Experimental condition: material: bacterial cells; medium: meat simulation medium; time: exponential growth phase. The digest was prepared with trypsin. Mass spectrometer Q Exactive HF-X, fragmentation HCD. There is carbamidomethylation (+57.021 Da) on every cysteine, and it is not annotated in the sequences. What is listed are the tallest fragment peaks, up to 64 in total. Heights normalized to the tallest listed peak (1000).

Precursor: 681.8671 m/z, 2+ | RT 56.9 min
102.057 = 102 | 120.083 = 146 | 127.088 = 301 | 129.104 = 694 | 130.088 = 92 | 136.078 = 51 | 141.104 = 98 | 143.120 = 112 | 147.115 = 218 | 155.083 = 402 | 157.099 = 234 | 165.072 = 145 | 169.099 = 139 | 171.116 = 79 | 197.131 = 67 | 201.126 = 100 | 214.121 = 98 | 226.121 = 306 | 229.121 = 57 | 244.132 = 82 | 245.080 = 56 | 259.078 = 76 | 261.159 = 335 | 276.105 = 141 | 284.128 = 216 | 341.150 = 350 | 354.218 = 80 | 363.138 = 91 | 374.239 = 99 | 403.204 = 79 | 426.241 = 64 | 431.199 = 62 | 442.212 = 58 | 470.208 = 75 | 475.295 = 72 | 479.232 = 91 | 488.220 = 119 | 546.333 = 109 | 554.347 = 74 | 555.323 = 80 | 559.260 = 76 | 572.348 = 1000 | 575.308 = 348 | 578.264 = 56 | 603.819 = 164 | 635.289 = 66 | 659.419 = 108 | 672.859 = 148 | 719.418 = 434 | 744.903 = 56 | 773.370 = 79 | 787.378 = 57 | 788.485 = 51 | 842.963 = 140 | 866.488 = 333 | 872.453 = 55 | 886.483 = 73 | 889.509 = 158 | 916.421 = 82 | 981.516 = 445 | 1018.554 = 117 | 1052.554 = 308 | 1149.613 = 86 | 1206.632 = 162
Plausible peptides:
#1 GVGPADFFPTLNK - confident, 99%
Elemental formula: C64H95N15O18
Calculated mass: 1361.6980 Da
Error: +15.9 ppm
Intensity explained: 73%
Bond coverage: 10 of 12
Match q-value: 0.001
Protein: Extracellular electron transfer flavoprotein PplA (pplA, A0AAW9K6Z1)
Location: 246-258
Peptide ends: one end was not made by the enzyme
Assigned peaks:
- 147.115: y1 +K
- 261.159: y2 +N
- 475.295: y4 +TL
- 572.348: y5 +P
- 719.418: y6 +F
- 866.488: y7 +F
- 981.516: y8 +D
- 1052.554: y9 +A
- 1149.613: y10 +P
- 575.308: y10++
- 1206.632: y11 +G
- 603.819: y11++
- 157.099: b2 +GV
- 214.121: b3 +G
- 130.088: y1-NH3
- 244.132: y2-NH3
- 555.323: y5-NH3
- 479.232: b6-H2O
- 773.370: b8-H2O
- 129.104: a2
- 672.859: prec-H2O++
- 127.088: int(GP-CO)
- 141.104: int(PA-CO)
- 155.083: int(GP)
- 169.099: int(PA)
- 226.121: int(GPA)
- 284.128: int(PAD)
- 341.150: int(GPAD)
- 426.241: int(PTLN)
- 431.199: int(PADF)
- 578.264: int(PADFF)
- 120.083: immonium F